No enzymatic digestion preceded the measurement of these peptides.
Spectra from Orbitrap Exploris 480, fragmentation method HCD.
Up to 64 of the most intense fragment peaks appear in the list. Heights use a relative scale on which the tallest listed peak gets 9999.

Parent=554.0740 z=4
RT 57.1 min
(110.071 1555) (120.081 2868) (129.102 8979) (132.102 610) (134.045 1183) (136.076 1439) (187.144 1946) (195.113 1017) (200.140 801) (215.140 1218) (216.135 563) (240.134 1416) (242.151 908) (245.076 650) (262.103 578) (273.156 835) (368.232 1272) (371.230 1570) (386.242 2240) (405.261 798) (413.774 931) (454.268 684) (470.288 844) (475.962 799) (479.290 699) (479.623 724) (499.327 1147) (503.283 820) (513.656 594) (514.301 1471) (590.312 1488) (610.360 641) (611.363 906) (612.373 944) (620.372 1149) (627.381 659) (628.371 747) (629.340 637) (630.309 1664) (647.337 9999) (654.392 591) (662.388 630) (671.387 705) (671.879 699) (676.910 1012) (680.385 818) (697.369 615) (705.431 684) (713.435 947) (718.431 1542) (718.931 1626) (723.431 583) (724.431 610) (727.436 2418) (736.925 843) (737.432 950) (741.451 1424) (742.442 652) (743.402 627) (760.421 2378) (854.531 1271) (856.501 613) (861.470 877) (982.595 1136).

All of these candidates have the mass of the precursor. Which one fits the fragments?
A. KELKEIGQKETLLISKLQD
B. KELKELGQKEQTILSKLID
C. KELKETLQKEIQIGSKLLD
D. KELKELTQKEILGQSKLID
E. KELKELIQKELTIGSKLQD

Candidate E. Matched fragment ions of the b and y series: 9 for A, 6 for B, 4 for C, 8 for D and 18 for E.

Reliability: 0.99
Matched peaks: 134.045 y_1; 187.144 internal LT-CO; 215.140 internal LT; 216.135 internal SK; 240.134 b_2-H2O; 242.151 internal IQ; 245.076 y_2-NH3; 262.103 y_2; 273.156 internal GSK; 371.230 b_3; 386.242 internal IGSK; 499.327 b_4; 503.283 y_4; 590.312 y_5; 610.360 b_5-H2O; 611.363 b_10-H2O^2; 620.372 b_10^2; 628.371 b_5; 630.309 y_6-NH3; 647.337 y_6; 676.910 b_11^2; 680.385 y_12^2; 718.431 b_12-H2O^2; 718.931 b_12-NH3^2; 723.431 b_6-H2O; 724.431 b_6-NH3; 727.436 b_12^2; 736.925 y_13^2; 737.432 y_13^2+i; 741.451 b_6; 743.402 y_7-NH3; 760.421 y_7; 854.531 b_7; 861.470 y_8; 982.595 b_8